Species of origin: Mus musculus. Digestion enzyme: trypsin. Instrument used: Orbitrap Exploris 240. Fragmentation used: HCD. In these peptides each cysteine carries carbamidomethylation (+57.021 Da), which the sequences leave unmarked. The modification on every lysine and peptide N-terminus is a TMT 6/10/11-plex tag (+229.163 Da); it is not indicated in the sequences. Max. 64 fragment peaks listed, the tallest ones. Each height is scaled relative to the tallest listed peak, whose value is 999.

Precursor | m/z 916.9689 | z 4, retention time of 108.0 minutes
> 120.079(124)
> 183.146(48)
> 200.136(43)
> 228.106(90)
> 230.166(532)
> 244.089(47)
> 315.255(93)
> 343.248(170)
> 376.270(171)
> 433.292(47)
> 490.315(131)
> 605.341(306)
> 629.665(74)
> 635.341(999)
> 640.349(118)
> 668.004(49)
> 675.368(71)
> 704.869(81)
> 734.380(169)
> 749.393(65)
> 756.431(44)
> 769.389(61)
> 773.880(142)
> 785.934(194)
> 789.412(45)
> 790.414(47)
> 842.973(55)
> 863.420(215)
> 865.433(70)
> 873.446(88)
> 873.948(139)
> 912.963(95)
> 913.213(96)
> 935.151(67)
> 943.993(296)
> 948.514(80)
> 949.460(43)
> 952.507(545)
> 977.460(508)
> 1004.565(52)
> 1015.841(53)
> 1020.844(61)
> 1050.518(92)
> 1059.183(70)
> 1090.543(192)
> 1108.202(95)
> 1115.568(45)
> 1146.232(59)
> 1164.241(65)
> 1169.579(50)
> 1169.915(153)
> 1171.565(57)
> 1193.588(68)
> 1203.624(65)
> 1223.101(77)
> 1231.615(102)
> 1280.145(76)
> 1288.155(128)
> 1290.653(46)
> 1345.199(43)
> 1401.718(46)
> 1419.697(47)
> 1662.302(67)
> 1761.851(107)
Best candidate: IFDEENILSELNDPLREEIVNFNCRK
Conf.: secure
Modified residues: only the fixed ones | Formula: C155[13C]8H260N40[15N]2O51S | Calculated mass: 3663.8972 Da | Precursor mass error: -13.8 ppm | Intensity explained: 74% | Bond coverage: 15 of 25 | From protein: Potassium/sodium hyperpolarization-activated cyclic nucleotide-gated channel 1 (Hcn1, O88704) | Residues: 432-457 | Measured neutral mass: 3663.846 Da | Order not fixed by the main ion series: L11-D13, P14-R16, I19-R25
Fragment assignments:
> 120.079(124) F immonium
> 183.146(48) ?
> 200.136(43) ?
> 228.106(90) ?
> 230.166(532) whole tag
> 244.089(47) int. EN
> 315.255(93) a1
> 343.248(170) b1
> 376.270(171) y1
> 433.292(47) ?
> 490.315(131) b2
> 605.341(306) b3
> 629.665(74) ?
> 635.341(999) y13^3
> 640.349(118) y8^2
> 668.004(49) ?
> 675.368(71) y3-NH3
> 704.869(81) y9^2
> 734.380(169) b4
> 749.393(65) y16^3
> 756.431(44) ?
> 769.389(61) y10^2
> 773.880(142) ?
> 785.934(194) ?
> 789.412(45) y4-NH3
> 790.414(47) y4-NH3 13C
> 842.973(55) ?
> 863.420(215) b5
> 865.433(70) ?
> 873.446(88) ?
> 873.948(139) ?
> 912.963(95) ?
> 913.213(96) ?
> 935.151(67) ?
> 943.993(296) y13-NH3^2
> 948.514(80) ?
> 949.460(43) a6
> 952.507(545) y13^2
> 977.460(508) b6
> 1004.565(52) ?
> 1015.841(53) ?
> 1020.844(61) y23^3
> 1050.518(92) y6-NH3
> 1059.183(70) y24^3
> 1090.543(192) b7
> 1108.202(95) y25^3
> 1115.568(45) ?
> 1146.232(59) ?
> 1164.241(65) ?
> 1169.579(50) ?
> 1169.915(153) ?
> 1171.565(57) ?
> 1193.588(68) b18^2
> 1203.624(65) b8
> 1223.101(77) y18-NH3^2
> 1231.615(102) y18^2
> 1280.145(76) ?
> 1288.155(128) y19^2
> 1290.653(46) b9
> 1345.199(43) ?
> 1401.718(46) y21^2
> 1419.697(47) b10
> 1662.302(67) ?
> 1761.851(107) b13